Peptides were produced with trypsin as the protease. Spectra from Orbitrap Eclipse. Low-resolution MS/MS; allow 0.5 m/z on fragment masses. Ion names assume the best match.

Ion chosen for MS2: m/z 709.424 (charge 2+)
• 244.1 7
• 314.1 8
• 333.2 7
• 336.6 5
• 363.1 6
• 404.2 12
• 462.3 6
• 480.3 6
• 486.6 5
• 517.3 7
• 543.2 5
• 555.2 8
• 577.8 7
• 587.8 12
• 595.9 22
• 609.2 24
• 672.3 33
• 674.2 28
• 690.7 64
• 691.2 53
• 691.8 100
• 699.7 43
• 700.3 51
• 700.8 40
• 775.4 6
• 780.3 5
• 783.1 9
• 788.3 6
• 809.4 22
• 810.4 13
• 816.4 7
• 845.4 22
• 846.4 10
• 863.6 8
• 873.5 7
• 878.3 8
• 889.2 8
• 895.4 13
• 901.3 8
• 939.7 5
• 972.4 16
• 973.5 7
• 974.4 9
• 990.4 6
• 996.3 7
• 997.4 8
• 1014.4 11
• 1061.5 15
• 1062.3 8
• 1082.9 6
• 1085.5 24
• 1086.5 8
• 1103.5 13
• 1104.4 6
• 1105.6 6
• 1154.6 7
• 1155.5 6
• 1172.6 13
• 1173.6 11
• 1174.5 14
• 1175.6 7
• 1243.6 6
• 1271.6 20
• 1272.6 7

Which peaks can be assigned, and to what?
333.2: y3 +SVK; 480.3: b4; 972.4: b8; 1085.5: b9 +L; 1172.6: b10 +S; 1271.6: b11 +V; 462.3: b4-H2O; 1154.6: b10-H2O; 609.2: y5 or b5; 809.4: y7 or b7; 700.3: prec-H2O^2; 973.5: b8 isotope; 1086.5: b9 isotope; 1173.6: b10 isotope; 1272.6: b11 isotope

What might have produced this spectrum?
RIPLESLYLSVK [high, 99%]

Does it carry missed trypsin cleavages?
No cut occurred after R1, so the count is 1.

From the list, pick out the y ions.
y3.